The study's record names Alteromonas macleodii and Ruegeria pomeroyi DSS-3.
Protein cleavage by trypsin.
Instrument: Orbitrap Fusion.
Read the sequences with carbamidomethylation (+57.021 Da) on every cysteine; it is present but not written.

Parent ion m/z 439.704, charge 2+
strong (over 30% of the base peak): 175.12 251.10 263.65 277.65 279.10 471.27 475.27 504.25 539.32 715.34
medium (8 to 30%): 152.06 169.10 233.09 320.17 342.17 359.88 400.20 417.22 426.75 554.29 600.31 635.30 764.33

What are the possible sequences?
- YDEPAQR: 99%

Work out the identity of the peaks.
y4 471.27
b2 279.10
a2 251.10
y1 175.12
y6 715.34
y5 600.31
Looks chimeric with: RYPHEMSGGQR (3+), giving b2 320.17, b3 417.22, y5 504.25, b4 554.29, y6 635.30